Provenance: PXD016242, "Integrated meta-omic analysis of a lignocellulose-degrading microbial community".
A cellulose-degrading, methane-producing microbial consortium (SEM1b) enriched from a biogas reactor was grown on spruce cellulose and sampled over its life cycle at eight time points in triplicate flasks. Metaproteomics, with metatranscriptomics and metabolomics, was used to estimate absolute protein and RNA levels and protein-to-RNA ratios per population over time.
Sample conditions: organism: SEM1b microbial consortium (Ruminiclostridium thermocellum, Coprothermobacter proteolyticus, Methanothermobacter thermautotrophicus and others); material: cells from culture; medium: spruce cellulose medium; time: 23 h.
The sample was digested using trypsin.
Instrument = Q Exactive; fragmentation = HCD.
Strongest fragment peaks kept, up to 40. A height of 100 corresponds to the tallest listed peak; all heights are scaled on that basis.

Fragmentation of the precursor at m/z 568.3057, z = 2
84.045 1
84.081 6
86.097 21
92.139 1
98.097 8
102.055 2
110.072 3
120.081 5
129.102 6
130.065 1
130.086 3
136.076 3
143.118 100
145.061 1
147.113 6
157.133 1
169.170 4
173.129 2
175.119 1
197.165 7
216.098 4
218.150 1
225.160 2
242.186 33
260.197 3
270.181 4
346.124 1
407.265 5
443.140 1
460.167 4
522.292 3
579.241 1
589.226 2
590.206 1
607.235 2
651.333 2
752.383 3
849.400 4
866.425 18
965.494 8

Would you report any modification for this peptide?
Yes, carbamidomethylation on the N-terminus.

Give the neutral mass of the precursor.
1134.597 Da, i.e. (m/z − 1.00728) × 2.

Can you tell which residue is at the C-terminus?
Lysine, K.

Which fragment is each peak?
147.113 -> y1 +K, 260.197 -> y2 +L, 407.265 -> y3 +F, 522.292 -> y4 +D, 651.333 -> y5 +E, 752.383 -> y6 +T, 866.425 -> y7 +N, 965.494 -> y8 +V, 270.181 -> b2 +[Carbamidomethyl]-IV, 129.102 -> y1-H2O, 130.086 -> y1-NH3, 849.400 -> y7-NH3, 143.118 -> a1, 242.186 -> a2, 216.098 -> internal NT, 346.124 -> internal TED, 460.167 -> internal NTED, 84.045 -> E-H2O immonium, 84.081 -> K-NH3 immonium, 86.097 -> L/I immonium, 102.055 -> E immonium, 120.081 -> F immonium

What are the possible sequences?
[Carbamidomethyl]-IVNTEDFLK - 85% / something else - 15%